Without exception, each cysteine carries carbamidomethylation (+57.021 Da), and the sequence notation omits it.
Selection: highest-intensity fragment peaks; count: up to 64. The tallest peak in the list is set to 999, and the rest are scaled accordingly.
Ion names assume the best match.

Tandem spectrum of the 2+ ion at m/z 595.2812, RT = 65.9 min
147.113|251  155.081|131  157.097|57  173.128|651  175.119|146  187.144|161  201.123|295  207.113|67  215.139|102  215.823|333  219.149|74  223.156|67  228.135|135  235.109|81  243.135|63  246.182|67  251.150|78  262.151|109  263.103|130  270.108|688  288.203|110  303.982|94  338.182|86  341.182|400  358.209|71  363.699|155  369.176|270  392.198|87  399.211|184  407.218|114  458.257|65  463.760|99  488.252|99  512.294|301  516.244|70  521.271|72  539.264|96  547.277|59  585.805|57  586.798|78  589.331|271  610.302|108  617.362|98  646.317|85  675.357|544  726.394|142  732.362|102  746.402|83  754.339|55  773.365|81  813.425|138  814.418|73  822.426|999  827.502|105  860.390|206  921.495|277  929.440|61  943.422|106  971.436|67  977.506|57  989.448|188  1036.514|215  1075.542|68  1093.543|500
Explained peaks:
| m/z | ion |
|---|---|
| 173.128 | a2+ |
| 201.123 | b2+ |
| 147.113 | y1+ |
| 860.390 | y7+ |
| 989.448 | y8+ |
| 610.302 | y5+ |
| 539.264 | y4+ |
| 392.198 | y3+ |
| 773.365 | y6+ |
| 971.436 | y8-H2O+ |
Peptide: SLESYAFNMK, very high
Mods: none; Error: -0.6 ppm; Intensity explained: 19%; Organism: Bos taurus; Residues the ladder does not order: S1-L2, N8-M9

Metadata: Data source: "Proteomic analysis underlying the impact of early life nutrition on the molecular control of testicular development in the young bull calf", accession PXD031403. Sample from Bos taurus. Conditions of this sample: material: testes parenchyma. Digestion: trypsin. Mass spectrometer Q Exactive, fragmentation HCD.